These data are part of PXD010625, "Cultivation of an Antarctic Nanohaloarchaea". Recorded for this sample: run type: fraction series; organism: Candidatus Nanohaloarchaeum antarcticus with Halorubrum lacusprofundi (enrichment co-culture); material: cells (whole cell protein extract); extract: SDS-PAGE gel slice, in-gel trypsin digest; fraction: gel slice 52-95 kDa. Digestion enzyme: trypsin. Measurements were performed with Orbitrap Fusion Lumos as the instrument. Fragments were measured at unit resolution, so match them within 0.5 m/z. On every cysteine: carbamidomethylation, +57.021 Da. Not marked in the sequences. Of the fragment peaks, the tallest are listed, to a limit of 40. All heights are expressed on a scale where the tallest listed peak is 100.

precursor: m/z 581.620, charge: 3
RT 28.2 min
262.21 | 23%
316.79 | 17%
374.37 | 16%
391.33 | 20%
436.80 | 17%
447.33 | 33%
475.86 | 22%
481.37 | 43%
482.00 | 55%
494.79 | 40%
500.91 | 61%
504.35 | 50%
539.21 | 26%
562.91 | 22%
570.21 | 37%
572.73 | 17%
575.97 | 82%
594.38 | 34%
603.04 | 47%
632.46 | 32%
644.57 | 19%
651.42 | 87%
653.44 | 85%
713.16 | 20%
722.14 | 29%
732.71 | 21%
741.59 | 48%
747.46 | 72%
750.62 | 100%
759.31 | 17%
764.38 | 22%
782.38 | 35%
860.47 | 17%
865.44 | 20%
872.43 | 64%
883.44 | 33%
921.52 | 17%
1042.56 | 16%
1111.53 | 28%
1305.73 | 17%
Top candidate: GWGHTGADTLDKLESR [firm, 99%]
Mods: none
Molecular formula: C74H115N23O26
Share of listed intensity explained: 69%
Cleavages seen: 12 of 15
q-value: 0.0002
Stretches of unproven order: G6-D8, S15-R16
Fragment annotation: 262.21 y2 | 391.33 y3 | 504.35 y4 | 632.46 y5 | 316.79 y5++ | 747.46 y6 | 374.37 y6++ | 860.47 y7 | 481.37 y8++ | 603.04 y11++ | 1305.73 y12 | 653.44 y12++ | 722.14 y13++ | 750.62 y14++ | 500.91 y14+++ | 562.91 y15+++ | 539.21 b5 | 782.38 b8 | 883.44 b9 | 1111.53 b11 | 741.59 b14++ | 644.57 y12-H2O++ | 713.16 y13-H2O++ | 764.38 b8-H2O | 865.44 b9-H2O | 732.71 b14-H2O++ or b14-NH3++ | 575.97 prec-H2O+++